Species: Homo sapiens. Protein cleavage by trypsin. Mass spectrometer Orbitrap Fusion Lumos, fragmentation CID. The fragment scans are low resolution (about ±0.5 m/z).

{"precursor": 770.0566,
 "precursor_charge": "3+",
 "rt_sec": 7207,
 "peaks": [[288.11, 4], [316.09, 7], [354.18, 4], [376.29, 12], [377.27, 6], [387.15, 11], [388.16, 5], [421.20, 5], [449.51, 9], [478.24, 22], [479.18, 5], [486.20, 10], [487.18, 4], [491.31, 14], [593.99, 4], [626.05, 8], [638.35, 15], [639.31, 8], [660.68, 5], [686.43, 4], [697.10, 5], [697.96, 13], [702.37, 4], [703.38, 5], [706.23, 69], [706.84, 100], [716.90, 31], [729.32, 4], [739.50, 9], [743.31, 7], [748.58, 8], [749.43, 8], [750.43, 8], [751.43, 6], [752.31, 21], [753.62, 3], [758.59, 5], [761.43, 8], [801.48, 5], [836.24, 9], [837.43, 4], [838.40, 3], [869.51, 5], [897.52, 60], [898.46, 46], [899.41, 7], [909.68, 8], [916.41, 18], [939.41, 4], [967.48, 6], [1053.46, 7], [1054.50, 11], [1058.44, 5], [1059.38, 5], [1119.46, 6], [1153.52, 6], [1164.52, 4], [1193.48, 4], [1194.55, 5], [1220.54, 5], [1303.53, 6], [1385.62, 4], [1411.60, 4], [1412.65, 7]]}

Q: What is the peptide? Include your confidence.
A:
1. (tmt)-FTPPPQPQQC(cam)MEFDK(tmt), probability 0.99

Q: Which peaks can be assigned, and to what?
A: 706.23 y9(2+) or b10(2+), 897.52 b6, 898.46 y5, 478.24 b2, 916.41 y13(2+), 638.35 y3, 491.31 y2, 376.29 y1, 836.24 b12(2+), 449.51 b6(2+) or y5(2+), 761.43 y10-H2O(2+), 750.43 y4-NH3, 626.05 b9(2+), 639.31 y3 13C, 909.68 b13(2+), 899.41 y5 13C, 479.18 b2 13C, 869.51 a6, 1058.44 y6, 593.99 y7(2+), 1411.60 y9